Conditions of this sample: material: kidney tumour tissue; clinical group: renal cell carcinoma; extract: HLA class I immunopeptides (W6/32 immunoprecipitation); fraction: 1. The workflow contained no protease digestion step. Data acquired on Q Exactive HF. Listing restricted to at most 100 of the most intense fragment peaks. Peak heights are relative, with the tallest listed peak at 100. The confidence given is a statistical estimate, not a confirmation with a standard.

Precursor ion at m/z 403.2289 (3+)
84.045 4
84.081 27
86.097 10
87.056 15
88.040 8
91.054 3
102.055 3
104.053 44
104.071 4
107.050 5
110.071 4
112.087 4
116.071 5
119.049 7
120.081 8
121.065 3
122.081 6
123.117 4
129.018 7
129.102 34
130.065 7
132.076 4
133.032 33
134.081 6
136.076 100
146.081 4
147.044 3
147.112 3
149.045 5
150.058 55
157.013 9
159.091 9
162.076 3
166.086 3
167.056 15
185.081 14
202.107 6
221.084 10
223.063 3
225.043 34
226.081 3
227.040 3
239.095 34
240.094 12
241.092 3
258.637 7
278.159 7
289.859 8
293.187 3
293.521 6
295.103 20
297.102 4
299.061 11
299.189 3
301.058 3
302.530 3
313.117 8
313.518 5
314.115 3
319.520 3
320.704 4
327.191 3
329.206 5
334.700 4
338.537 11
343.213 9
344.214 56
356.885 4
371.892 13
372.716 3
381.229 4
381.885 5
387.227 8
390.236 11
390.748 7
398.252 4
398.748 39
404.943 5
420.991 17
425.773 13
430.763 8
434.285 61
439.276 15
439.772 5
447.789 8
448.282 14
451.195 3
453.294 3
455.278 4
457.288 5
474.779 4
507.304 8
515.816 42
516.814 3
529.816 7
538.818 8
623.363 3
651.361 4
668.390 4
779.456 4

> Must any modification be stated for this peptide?
Nope.

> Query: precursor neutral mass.
The value is 1206.665 Da, the product of (m/z − 1.00728) and 3.

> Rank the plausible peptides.
NQRRLKVYM - secure

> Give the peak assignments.
imm(Q-17) = 84.05, imm(K-17) = 84.08, imm(L/I) = 86.10, a1 = 87.06, imm(M) = 104.05, imm(R-17) = 112.09, imm(Y) = 136.08, y1 = 150.06, b2-17 = 226.08, b4(2+) = 278.16, y2 = 313.12, y5(2+) = 327.19, b5(2+) = 334.70, b6-17(2+) = 390.24, b6(2+) = 398.75, b7-18(2+) = 439.28, b7-17(2+) = 439.77, b7(2+) = 448.28, y7-17(2+) = 474.78, b8(2+) = 529.82, b5-17 = 651.36, b5 = 668.39, b6-17 = 779.46